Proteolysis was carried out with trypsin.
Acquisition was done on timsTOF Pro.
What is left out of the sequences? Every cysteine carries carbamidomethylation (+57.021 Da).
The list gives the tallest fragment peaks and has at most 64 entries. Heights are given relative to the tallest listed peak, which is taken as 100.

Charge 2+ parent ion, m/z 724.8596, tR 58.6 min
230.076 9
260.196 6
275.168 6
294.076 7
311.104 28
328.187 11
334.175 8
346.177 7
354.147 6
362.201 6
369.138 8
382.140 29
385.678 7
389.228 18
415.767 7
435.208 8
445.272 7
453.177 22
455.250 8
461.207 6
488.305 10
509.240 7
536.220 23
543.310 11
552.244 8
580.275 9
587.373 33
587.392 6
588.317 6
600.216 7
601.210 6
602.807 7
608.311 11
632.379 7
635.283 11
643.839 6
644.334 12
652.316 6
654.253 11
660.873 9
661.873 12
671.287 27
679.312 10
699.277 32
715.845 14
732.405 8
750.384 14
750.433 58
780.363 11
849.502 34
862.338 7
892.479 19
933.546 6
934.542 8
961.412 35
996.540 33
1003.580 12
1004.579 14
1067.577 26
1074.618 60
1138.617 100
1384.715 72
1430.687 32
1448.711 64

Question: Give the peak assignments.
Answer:
260.196  y2
311.104  b2
328.187  int VVE
354.147  a3
382.140  b3
453.177  b4
488.305  y4
509.240  int M(+15.99)VYV
587.373  y5
600.216  b5
635.283  b6-CH4SO
671.287  a6
699.277  b6
715.845  precursor-H2O^2+
750.433  y6
849.502  y7
862.338  b7
961.412  b8
996.540  y8
1003.580  y9-CH4SO
1004.579  y9-CH4SO M+1
1067.577  y9
1074.618  y10-CH4SO
1138.617  y10
1448.711  precursor

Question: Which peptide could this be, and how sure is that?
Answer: YM(+15.99)AAM(+15.99)VYVVELK
Estimated probability: 0.99
Next best: none close

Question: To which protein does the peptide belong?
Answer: Serpin peptidase inhibitor, clade G (C1 inhibitor), member 1 (serping1, A0A8C9Z060, Sander lucioperca), residues 416 to 427.

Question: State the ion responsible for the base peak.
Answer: The peak at m/z 1138.617 comes from y10, that is, the last 10 residues (AAMVYVVELK), charge 1+.

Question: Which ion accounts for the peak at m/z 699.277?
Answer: The peak at m/z 699.277 is b6: the first 6 residues (YMAAMV), charge 1+.